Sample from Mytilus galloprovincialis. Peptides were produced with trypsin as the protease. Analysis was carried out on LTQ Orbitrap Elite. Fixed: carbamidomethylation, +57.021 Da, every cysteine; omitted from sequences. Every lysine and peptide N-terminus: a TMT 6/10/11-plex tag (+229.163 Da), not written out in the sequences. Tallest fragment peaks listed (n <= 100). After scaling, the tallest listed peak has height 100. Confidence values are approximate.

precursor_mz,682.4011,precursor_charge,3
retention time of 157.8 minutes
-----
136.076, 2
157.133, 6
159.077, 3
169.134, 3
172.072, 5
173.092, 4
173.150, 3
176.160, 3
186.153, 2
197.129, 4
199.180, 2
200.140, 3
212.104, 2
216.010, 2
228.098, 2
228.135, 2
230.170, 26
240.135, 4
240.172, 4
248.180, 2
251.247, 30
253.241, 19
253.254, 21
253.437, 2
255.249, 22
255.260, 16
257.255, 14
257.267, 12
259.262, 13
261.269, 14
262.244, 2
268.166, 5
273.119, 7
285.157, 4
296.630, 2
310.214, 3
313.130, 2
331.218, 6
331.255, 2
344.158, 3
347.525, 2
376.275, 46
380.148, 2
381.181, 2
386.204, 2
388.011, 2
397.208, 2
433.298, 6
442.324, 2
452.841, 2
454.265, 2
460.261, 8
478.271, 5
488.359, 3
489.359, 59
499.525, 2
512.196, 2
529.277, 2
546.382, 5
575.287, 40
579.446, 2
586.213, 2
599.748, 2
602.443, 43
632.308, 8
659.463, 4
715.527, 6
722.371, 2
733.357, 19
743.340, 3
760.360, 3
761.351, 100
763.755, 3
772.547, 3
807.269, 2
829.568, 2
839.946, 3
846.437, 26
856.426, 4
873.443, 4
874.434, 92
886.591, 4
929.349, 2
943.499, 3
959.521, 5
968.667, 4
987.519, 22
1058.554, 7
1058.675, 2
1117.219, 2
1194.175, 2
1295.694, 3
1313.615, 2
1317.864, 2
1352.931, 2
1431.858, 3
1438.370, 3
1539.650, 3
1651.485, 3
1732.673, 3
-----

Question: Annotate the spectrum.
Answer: 376.275 y1+ +K, 489.359 y2+ +L, 602.443 y3+ +L, 715.527 y4+ +L, 829.568 y5+ +N, 886.591 y6+ +G, 1058.675 y8+ +AT, 331.218 b1+ +T, 460.261 b2+ +E, 575.287 b3+ +N[Deamidated], 632.308 b4+ +G, 761.351 b5+ +E, 874.434 b6+ +L, 987.519 b7+ +I, 1058.554 b8+ +A, 743.340 b5-H2O+, 856.426 b6-H2O+, 733.357 a5+, 846.437 a6+, 959.521 a7+, 159.077 int(TG), 172.072 int(GN), 173.092 int(AT), 200.140 int(NL-CO), 228.135 int(NL), 273.119 int(TGN), 285.157 int(GNL), 344.158 int(ATGN), 386.204 int(TGNL), 230.170 whole tag

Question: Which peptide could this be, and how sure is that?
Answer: TEN[Deamidated]GELIATGNLLLK
Reliability: confident
Alternatives: none close